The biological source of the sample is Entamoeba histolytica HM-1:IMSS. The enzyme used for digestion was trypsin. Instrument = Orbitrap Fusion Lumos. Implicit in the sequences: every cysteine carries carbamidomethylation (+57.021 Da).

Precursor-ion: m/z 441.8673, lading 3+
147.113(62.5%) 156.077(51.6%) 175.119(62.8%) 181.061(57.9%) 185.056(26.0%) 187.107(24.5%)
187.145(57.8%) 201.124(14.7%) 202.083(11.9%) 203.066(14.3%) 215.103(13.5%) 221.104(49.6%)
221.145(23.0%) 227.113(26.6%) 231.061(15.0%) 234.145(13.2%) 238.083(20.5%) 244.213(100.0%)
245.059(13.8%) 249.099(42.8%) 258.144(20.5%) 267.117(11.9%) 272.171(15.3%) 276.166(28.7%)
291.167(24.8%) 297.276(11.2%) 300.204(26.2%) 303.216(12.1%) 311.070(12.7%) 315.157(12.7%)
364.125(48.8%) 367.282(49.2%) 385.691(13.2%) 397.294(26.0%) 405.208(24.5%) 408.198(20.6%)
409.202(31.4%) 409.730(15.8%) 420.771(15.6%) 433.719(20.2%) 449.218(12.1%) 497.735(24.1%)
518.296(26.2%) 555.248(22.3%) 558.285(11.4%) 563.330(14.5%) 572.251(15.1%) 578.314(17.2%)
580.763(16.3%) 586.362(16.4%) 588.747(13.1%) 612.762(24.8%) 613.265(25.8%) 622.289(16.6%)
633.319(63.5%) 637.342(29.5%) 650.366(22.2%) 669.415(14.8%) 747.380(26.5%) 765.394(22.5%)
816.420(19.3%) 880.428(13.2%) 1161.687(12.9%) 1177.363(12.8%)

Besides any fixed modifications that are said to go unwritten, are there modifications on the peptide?
Yes (oxidation on M9).

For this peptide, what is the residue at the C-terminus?
Arginine, symbol R.

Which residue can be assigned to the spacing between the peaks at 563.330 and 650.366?
With a residue mass of 87.032, serine (S) matches the gap of 87.036.

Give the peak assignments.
[(175.119, "y1"), (303.216, "y2"), (563.330, "y4"), (650.366, "y5"), (765.394, "y6"), (880.428, "y7"), (497.735, "y8^2"), (555.248, "y9^2"), (612.762, "y10^2"), (215.103, "b2"), (747.380, "y6-H2O"), (816.420, "y7-CH4SO"), (580.763, "y10-CH4SO^2"), (187.107, "a2"), (613.265, "y10^2 13C")]

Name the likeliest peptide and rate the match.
{"VDDNDDSLM(ox)KR": "99%"}

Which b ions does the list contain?
b2.

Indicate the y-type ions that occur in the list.
y1, y2, y4, y5, y6, y7, y8, y9 and y10.

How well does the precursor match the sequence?
Calculated m/z 441.8664 implies an error of +2.1 ppm.

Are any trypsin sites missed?
It contains 1, located after K10.